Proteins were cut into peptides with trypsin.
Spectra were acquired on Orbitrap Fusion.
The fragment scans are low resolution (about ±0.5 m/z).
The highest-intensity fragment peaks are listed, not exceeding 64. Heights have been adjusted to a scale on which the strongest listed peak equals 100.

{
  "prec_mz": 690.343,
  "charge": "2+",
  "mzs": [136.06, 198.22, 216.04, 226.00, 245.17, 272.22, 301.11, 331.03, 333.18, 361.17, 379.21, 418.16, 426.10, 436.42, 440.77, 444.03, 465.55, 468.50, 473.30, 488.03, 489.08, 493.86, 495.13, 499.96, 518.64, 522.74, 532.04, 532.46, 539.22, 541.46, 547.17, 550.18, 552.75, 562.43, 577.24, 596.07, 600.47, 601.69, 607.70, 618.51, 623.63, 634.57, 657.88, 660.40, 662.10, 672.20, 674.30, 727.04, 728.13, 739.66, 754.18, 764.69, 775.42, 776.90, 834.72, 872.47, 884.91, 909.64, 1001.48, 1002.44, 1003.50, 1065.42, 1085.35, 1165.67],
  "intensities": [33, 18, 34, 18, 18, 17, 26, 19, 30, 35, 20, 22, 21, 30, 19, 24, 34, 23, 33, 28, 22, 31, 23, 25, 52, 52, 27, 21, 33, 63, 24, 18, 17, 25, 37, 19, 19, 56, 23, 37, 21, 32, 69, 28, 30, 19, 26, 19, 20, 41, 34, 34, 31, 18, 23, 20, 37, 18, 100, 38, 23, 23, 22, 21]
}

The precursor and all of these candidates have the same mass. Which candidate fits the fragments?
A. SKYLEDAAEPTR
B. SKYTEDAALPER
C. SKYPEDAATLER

(C)
b and y ions matched to peaks: 4 for A, 4 for B and 8 for C.

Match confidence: 98%
Assignments:
- 136.06: immonium Y
- 198.22: b2-H2O
- 216.04: b2
- 331.03: y6 2+
- 361.17: b3-H2O
- 379.21: b3
- 660.40: y6
- 775.42: y7
- 1001.48: y9
- 1002.44: y9 isotope